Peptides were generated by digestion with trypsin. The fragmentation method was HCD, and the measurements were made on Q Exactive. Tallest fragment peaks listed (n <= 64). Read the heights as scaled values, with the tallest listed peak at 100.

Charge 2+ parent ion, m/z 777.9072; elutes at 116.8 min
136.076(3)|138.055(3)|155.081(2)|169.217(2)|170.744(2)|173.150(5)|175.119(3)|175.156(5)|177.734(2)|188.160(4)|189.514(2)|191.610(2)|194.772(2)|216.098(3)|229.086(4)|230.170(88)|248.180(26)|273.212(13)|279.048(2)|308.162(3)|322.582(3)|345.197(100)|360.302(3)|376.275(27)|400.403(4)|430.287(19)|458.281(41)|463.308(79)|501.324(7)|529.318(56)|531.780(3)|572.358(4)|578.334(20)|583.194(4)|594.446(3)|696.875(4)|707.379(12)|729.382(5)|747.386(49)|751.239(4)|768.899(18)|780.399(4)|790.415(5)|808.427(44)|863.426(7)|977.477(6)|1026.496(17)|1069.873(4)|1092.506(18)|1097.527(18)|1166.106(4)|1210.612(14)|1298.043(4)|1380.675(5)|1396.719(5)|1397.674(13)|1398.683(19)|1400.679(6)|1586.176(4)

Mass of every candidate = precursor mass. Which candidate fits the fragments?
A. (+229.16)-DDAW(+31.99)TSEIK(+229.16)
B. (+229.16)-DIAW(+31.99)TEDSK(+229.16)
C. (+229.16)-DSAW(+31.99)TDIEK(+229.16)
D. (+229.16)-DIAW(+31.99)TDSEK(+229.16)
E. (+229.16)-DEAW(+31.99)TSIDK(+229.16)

Answer: B

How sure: probable, 90%
Assignments: 345.197 b1, 230.170 cleaved tag, 463.308 y2, 529.318 b3, 747.386 b4, 808.427 y5, 458.281 b2, 376.275 y1, 578.334 y3, 430.287 a2, 1092.506 b7, 768.899 prec-H2O++, 1097.527 y7, 1026.496 y6, 1210.612 y8, 707.379 y4, 501.324 a3, 977.477 b6, 729.382 b4-H2O, 790.415 y5-H2O